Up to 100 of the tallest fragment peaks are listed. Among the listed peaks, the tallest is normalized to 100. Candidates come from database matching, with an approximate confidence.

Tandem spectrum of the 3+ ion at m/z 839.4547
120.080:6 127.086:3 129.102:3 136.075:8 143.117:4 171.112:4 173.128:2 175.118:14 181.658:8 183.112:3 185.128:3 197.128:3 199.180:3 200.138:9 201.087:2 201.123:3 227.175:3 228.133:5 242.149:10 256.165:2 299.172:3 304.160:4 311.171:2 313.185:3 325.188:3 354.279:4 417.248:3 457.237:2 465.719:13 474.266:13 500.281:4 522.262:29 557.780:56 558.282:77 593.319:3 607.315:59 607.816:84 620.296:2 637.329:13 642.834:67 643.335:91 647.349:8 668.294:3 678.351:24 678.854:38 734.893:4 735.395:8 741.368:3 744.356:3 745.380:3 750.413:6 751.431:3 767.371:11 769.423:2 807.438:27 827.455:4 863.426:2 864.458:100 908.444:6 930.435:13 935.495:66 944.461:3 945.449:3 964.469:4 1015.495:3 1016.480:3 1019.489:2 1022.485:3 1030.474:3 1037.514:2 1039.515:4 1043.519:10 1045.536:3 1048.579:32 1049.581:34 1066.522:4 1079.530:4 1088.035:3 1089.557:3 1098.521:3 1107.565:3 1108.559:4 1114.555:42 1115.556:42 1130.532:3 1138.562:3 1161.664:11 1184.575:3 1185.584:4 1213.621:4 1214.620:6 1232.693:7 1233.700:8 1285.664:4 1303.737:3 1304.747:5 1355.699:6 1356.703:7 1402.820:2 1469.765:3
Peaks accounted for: 175.118 y1, 304.160 y2, 417.248 y3, 474.266 y4, 637.329 y5, 750.413 y6, 807.438 y7, 864.458 y8, 935.495 y9, 1048.579 y10, 1161.664 y11, 1232.693 y12, 1303.737 y13, 1402.820 y14, 197.128 b2, 311.171 b4, 767.371 b8, 930.435 b9, 1043.519 b10, 1114.555 b11, 1213.621 b12, 1355.699 b14, 457.237 y4-NH3, 620.296 y5-NH3, 228.133 internal-GGL, 242.149 internal-AVA, 256.165 internal-AAL, 299.172 internal-IAGG, 313.185 internal-AVAA, 136.075 immonium Y, 1049.581 y10 13C, 1115.556 b11 13C, 1214.620 b12 13C, 1233.700 y12 13C, 1356.703 b14 13C
Matches:
1. VPGGDVNQYLAVAALIAGGLYGIER (secure, 98%)
Chemical formula: C114H182N30O34
Matched intensity: 42%
Bond coverage: 19 of 24
Probable second peptide in the scan: C(cam)FASDVAMEVTTDAVQLFGGAGYTTDFPVER (4+), giving 500.281 y4, 647.349 y5, 863.426 y7, 964.469 y8

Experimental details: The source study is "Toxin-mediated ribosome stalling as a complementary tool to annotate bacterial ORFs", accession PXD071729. The specimen is from Mycobacterium tuberculosis H37Rv. Cleavage enzyme: trypsin. Source instrument: Orbitrap Eclipse.